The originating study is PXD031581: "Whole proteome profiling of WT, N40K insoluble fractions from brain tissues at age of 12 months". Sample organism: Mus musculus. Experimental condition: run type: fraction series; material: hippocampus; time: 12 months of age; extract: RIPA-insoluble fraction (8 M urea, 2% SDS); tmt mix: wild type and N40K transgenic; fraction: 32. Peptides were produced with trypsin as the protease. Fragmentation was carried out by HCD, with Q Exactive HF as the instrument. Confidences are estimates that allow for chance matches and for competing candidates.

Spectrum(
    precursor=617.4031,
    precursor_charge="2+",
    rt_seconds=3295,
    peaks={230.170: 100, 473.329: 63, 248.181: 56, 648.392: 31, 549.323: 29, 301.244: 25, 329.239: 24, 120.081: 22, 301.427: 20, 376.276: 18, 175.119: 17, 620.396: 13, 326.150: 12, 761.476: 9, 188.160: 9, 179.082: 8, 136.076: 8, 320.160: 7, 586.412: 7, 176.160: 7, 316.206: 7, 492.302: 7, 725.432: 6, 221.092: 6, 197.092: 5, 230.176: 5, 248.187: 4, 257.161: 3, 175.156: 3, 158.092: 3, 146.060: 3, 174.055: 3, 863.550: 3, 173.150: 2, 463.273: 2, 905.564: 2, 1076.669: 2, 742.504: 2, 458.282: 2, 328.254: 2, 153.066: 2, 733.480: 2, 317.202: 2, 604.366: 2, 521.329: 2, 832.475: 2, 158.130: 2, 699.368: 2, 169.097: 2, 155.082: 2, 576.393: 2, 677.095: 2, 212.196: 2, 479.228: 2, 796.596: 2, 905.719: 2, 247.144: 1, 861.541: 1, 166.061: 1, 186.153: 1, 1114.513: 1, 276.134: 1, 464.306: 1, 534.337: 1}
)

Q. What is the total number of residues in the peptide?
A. 7 residues in total.

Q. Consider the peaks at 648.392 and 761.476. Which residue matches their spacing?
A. A gap of 113.084 fits leucine or isoleucine (L/I), residue mass 113.084.

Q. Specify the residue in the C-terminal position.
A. The residue is lysine (K).

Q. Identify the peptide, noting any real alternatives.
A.
* (tmt)-IASFIPK(tmt): 0.90

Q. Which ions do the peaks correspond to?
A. 376.276 [y1], 473.329 [y2], 586.412 [y3], 733.480 [y4], 648.392 [b4], 761.476 [b5], 620.396 [a4], 120.081 [immonium F], 230.170 [cleaved tag]

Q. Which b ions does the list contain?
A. b4 and b5.

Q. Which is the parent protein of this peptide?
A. Neuron navigator 2 (Nav2, V9GXT3), residues 485 to 491.